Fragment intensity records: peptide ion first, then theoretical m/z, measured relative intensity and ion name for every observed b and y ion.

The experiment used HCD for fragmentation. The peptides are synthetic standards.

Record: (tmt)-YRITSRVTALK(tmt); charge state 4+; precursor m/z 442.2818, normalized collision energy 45
275.171 20 b2++
331.713 2 b3++
336.205 8 b6+++
376.276 100 y1
382.237 6 b4++
393.234 18 b1
402.910 5 b8+++
425.753 10 b5++
489.360 42 y2
502.327 6 y7++
503.803 4 b6++
549.335 4 b2
552.851 11 y8++
553.338 6 b7++
560.397 21 y3
603.861 6 b8++
609.393 9 y9++
639.380 4 b9++
661.445 12 y4
760.513 3 y5
850.498 6 b5

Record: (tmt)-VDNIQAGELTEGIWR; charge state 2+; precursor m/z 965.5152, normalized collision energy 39
175.119 52 y1
329.239 38 b1
361.198 11 y2
444.266 100 b2
531.304 77 y4
558.308 75 b3
660.346 8 y5
671.393 38 b4
761.394 8 y6
799.451 44 b5
870.488 23 b6
874.478 25 y7
927.510 12 b7
1056.552 28 b8
1060.542 19 y9
1131.579 28 y10
1259.638 24 y11
1372.722 12 y12
1399.727 4 b11
1456.748 8 b12
1486.765 36 y13
1601.792 13 y14
1755.911 3 b14

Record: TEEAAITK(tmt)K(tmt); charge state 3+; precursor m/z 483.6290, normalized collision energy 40
231.098 92 b2
360.140 17 b3
367.270 21 y2++
376.276 70 y1
417.794 100 y3++
431.177 4 b4
474.336 74 y4++
509.855 84 y5++
545.373 80 y6++
609.895 57 y7++
674.416 3 y8++
733.534 6 y2
834.581 13 y3
947.665 3 y4

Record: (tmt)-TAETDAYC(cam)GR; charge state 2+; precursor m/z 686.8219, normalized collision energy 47
175.119 37 y1
232.140 17 y2
331.218 26 b1
371.153 3 y6++
392.171 11 y3
402.255 17 b2
531.298 29 b3
555.234 10 y4
626.271 82 y5
632.345 10 b4
741.298 6 y6
747.372 100 b5
818.409 25 b6
842.346 9 y7
971.389 2 y8
981.473 3 b7
1042.426 6 y9

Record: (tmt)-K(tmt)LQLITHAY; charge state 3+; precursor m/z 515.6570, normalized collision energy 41
182.081 16 y1
253.118 5 y2
294.218 3 b1++
350.760 9 b2++
390.177 3 y3
414.789 87 b3++
471.331 100 b4++
527.873 69 b5++
578.397 47 b6++
587.428 4 b1
646.926 1 b7++
700.512 2 b2
828.571 9 b3
941.655 9 b4
1054.739 4 b5
1155.786 2 b6

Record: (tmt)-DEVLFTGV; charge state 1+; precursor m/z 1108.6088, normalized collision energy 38
345.197 26 b1
474.240 100 b2
573.308 74 b3
686.392 43 b4
833.461 12 b5
934.508 2 b6
991.530 1 b7

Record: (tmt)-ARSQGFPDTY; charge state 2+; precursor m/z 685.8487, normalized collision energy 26
182.081 2 y1
283.129 5 y2
365.214 1 b5++
438.748 8 b6++
457.308 1 b2
487.274 5 b7++
495.209 16 y4
544.788 100 b8++
595.312 19 b9++
642.277 2 y5
672.399 2 b4
729.421 2 b5
876.489 21 b6
1088.569 6 b8
1189.616 1 b9

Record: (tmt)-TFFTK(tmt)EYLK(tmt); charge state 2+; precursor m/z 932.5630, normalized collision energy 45
331.218 100 b1
376.276 84 y1
478.286 75 b2
489.360 28 y2
606.855 9 b6++
625.355 58 b3
652.423 35 y3
726.402 26 b4
781.466 12 y4
1083.660 22 b5
1212.703 18 b6

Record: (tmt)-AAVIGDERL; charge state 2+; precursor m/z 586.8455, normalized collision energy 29
288.203 7 y2
301.207 7 b1
372.244 5 b2
417.246 97 y3
471.313 10 b3
521.298 11 b8++
584.397 10 b4
589.294 3 y5
641.418 2 b5
702.378 4 y6
756.445 100 b6
801.446 3 y7
872.484 6 y8
885.488 7 b7

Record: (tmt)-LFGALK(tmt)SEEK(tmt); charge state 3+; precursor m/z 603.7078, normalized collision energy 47
343.254 100 b1
376.276 60 y1
490.323 34 b2
505.318 32 y2
539.829 4 y5++
544.865 6 b6++
547.344 46 b3
588.381 3 b7++
596.371 4 y6++
618.381 53 b4
631.890 2 y7++
634.361 16 y3
652.903 4 b8++
660.400 7 y8++
717.424 3 b9++
721.393 40 y4
731.465 19 b5
733.935 8 y9++
1078.651 3 y5

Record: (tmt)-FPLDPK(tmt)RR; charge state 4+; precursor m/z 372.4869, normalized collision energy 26
175.119 2 y1
262.515 100 y4+++
370.903 1 y7+++
377.239 9 b1
393.269 3 y4++
450.782 1 y5++
555.851 1 y7++
587.375 1 b3
702.402 25 b4